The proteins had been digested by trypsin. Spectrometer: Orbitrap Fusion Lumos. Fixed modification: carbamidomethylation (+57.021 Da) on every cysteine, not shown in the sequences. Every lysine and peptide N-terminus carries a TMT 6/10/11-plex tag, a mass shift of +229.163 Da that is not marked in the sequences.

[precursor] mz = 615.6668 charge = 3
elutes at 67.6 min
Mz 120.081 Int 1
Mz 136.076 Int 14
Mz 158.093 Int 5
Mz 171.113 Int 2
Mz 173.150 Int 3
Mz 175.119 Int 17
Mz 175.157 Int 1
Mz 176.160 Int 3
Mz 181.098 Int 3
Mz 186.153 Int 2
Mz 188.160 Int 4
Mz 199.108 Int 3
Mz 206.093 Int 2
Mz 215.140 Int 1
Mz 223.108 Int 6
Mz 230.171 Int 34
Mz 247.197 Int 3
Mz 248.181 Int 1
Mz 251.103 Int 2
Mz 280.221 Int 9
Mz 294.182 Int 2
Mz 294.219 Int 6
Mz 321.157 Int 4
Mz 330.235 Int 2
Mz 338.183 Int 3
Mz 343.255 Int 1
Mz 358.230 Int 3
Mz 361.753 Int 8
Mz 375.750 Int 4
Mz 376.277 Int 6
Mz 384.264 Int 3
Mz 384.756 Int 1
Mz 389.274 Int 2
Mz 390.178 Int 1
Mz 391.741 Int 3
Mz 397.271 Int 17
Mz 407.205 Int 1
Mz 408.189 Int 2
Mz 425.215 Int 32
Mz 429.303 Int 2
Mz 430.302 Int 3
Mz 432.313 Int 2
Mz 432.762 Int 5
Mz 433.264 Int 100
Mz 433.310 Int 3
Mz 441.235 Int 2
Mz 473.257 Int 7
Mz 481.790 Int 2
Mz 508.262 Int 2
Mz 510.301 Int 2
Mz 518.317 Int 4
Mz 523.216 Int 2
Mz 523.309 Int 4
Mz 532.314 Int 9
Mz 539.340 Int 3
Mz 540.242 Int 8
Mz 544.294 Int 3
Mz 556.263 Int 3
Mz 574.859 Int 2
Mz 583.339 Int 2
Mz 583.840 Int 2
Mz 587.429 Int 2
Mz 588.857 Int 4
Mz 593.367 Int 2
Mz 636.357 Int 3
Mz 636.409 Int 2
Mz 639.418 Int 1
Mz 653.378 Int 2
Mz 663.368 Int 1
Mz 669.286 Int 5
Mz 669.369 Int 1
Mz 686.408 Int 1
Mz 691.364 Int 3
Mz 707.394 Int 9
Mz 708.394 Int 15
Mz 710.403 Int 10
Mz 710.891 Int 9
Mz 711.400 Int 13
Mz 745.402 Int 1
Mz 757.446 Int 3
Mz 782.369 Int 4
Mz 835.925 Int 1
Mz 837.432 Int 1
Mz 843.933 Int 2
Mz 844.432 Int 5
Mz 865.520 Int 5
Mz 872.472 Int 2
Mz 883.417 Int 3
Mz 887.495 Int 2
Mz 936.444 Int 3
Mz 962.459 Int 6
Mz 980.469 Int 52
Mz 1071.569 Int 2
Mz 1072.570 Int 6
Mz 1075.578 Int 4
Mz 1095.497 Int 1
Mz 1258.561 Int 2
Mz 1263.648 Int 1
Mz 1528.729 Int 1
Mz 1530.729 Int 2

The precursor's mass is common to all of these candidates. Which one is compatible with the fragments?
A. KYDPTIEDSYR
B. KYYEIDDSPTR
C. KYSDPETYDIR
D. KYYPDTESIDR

A (KYDPTIEDSYR).

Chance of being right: 0.99
Marked peaks:
136.076,imm(Y)
158.093,y1-NH3
171.113,internal PT-CO
175.119,y1
181.098,internal PT-H2O
199.108,internal PT
215.140,internal TI
223.108,internal SY-CO
230.171,intact tag
251.103,internal SY
294.219,b1++
321.157,y2-NH3
338.183,y2
375.750,b2++
407.205,y3-H2O
408.189,y3-NH3
425.215,y3
433.264,b3++
441.235,internal PTIE
481.790,b4++
523.216,y4-NH3
523.309,b5-H2O++
532.314,b5++
540.242,y4
556.263,internal PTIED
587.429,b1
588.857,b6++
653.378,b7++
669.286,y5
710.891,b8++
711.400,b8++ isotope
745.402,b9-H2O++
782.369,y6
865.520,b3
883.417,y7
962.459,y8-H2O
980.469,y8
1095.497,y9
1258.561,y10